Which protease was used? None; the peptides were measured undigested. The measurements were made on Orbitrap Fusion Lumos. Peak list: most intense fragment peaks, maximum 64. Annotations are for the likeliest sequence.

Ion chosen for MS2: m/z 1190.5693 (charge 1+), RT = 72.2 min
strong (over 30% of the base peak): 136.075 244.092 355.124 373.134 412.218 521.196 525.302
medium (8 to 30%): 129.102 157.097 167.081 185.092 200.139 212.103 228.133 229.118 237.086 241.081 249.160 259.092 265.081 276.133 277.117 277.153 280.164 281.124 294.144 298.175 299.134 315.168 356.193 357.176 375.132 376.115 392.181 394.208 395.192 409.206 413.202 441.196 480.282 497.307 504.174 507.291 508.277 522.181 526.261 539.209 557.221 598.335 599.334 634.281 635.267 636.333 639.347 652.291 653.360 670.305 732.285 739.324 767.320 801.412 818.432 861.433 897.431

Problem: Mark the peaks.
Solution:
- 294.14: y2
- 818.43: y7
- 259.09: b2
- 373.13: b3
- 557.22: b5
- 670.31: b6
- 897.43: b8
- 276.13: y2-18
- 801.41: y7-17
- 539.21: b5-18
- 652.29: b6-18
- 767.32: b7-17

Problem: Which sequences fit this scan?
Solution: EENPSLNIQF - confident

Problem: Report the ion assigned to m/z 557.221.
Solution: m/z: 557.221 | Ion: b5 | Description: the first 5 residues (EENPS), charge 1+

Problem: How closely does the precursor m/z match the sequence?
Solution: theoretical_mz=1190.5688; error=+0.4 ppm.

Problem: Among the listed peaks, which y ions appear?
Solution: y2 and y7.